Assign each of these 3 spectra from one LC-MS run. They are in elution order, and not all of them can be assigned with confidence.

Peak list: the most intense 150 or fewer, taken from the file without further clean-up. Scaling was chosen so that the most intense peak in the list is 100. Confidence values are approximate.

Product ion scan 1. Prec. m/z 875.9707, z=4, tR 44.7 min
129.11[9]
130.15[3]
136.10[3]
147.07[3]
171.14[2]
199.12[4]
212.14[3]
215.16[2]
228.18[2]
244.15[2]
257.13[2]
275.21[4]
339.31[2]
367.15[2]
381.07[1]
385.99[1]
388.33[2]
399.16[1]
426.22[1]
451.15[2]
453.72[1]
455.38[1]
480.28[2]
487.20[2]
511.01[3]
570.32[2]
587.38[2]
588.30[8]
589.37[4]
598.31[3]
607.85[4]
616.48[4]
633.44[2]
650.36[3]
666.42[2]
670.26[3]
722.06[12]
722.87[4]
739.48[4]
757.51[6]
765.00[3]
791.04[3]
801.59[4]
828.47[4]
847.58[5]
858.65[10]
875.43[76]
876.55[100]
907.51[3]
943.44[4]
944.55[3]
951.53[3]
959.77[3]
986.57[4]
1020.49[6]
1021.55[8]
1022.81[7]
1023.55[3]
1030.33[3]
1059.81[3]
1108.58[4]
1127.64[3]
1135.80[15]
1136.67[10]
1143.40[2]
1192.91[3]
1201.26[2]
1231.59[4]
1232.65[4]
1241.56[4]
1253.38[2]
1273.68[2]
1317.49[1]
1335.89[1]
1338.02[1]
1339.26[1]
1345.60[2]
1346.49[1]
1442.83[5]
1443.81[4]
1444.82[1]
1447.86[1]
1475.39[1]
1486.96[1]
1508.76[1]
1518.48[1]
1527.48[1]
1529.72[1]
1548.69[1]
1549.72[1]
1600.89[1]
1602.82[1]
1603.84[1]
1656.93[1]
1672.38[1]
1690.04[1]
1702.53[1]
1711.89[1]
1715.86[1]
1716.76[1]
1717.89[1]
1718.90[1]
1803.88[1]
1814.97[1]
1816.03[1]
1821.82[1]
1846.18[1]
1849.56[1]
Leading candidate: KKPTPIQLNPNPEGTAVN[+0.9840]GTPTAETNLEALQKK [60%]; else KKPTPIQLNPNPEGTAVNGTPTAETNLEALQ[+0.9840]KK [25%]; else KKPTPIQLNPNPEGTAVNGTPTAETN[+0.9840]LEALQKK [10%]
The fragments leave the site open.
Matched peaks (top candidate):
- 147.07: y1+
- 275.21: y2+
- 587.38: y5+
- 1345.60: y12+
- 1442.83: y13+
- 722.06: y13++
- 1600.89: y15+
- 1715.86: y16+
- 858.65: y16++
- 1814.97: y17+
- 1022.81: y20++
- 1135.80: y22++
- 757.51: y22+++
- 1192.91: y23++
- 1241.56: y24++
- 1475.39: y28++
- 257.13: b2+
- 455.38: b4+
- 228.18: b4++
- 453.72: b8++
- 1020.49: b9+
- 511.01: b9++
- 1231.59: b11+
- 616.48: b11++
- 1030.33: b20++
- 1549.72: b30++
- 570.32: y5-NH3+
- 129.11: b2++ or y1-H2O+
- 1232.65: b11+ 13C
- 1346.49: y12+ 13C
- 1443.81: y13+ 13C
- 1716.76: y16+ 13C
- 1816.03: y17+ 13C

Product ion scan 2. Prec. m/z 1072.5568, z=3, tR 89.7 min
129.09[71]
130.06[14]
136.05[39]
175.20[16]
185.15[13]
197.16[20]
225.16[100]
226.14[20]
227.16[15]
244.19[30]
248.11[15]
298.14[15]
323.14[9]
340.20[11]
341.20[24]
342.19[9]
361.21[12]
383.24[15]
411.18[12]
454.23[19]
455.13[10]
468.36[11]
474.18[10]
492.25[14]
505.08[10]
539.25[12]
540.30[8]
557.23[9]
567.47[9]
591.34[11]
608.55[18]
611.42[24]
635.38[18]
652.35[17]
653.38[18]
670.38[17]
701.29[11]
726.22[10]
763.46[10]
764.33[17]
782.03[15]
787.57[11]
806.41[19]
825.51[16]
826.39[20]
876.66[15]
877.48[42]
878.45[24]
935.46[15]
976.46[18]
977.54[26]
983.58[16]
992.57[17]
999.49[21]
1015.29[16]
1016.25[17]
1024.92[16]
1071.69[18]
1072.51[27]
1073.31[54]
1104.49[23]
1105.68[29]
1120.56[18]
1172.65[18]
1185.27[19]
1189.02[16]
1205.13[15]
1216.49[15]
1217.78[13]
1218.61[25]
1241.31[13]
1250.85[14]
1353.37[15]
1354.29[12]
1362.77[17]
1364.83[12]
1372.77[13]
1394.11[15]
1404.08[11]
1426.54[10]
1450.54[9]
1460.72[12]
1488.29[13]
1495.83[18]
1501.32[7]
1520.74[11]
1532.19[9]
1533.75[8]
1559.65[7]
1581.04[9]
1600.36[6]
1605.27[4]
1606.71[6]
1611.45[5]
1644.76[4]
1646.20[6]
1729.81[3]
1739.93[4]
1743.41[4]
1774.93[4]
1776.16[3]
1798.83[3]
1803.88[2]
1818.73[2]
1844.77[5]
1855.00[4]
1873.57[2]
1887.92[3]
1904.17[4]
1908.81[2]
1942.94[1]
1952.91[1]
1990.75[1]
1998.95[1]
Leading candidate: SHPSILKIPNELFYDNELQVAANEMITK via the M+1 peak [98%]
PTMs: none; Molecular formula: C144H228N36O45S; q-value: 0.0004
Matched peaks:
- 248.11: y2+
- 361.21: y3+
- 492.25: y4+
- 806.41: y7+
- 877.48: y8+
- 976.46: y9+
- 1104.49: y10+
- 1460.72: y13+
- 1998.95: y17+
- 1404.08: y24++
- 1495.83: y26++
- 225.16: b2+
- 635.38: b6+
- 763.46: b7+
- 876.66: b8+
- 1216.49: b11+
- 999.49: b17++
- 1120.56: b19++
- 1205.13: b21++
- 129.09: y1-H2O+
- 1353.37: b24-H2O++
- 197.16: a2+
- 1217.78: y11+ or y21-H2O++
- 136.05: imm. Y
- 878.45: y8+ 13C

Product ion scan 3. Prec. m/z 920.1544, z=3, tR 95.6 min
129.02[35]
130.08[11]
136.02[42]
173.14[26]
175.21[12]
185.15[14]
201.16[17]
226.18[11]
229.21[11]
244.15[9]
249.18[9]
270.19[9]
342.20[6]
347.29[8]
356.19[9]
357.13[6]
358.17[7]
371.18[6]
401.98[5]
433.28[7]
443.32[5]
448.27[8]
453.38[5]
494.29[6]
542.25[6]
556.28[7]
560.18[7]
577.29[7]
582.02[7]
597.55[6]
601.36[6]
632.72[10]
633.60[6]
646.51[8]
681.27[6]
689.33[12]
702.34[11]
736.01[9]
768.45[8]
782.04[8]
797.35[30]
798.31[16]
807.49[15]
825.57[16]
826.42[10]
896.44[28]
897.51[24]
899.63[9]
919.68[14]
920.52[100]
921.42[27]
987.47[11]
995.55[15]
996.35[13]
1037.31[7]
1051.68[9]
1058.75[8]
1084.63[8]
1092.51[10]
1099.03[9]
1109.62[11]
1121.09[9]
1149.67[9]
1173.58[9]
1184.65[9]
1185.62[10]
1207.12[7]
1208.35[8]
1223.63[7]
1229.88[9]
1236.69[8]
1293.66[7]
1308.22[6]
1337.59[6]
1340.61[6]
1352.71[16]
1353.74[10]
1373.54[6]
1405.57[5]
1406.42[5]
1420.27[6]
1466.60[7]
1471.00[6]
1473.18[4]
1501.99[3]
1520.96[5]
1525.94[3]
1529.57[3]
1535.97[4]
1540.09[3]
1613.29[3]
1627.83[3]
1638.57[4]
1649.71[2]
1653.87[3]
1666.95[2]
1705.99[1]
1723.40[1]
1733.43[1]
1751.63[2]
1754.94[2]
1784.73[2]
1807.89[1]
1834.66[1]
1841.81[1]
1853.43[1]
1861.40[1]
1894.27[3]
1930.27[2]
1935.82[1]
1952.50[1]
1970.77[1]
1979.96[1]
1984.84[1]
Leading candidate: SLYSDKEKVEIIEDLVVGYETSLK via the M+1 peak [99%]
PTMs: none; Molecular formula: C124H201N27O43; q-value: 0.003
Matched peaks:
- 347.29: y3+
- 448.27: y4+
- 577.29: y5+
- 797.35: y7+
- 896.44: y8+
- 995.55: y9+
- 1223.63: y11+
- 1352.71: y12+
- 201.16: b2+
- 1649.71: b14+
- 825.57: b14++
- 129.02: y1-H2O+
- 433.28: b4-H2O+
- 173.14: a2+
- 136.02: imm. Y
- 798.31: y7+ 13C
- 1353.74: y12+ 13C

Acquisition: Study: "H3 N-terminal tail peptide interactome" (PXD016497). Sample source (organism): Xenopus laevis. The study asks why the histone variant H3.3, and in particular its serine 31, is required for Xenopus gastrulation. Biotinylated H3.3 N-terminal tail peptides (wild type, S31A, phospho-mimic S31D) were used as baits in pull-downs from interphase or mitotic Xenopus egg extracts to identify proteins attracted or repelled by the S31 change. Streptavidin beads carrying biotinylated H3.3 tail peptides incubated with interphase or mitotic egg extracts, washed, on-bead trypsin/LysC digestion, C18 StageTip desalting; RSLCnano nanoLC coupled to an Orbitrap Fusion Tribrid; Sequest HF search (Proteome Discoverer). Peptides were generated by digestion with trypsin. Fragmentation used: HCD. Fragment tolerance: 0.5 m/z.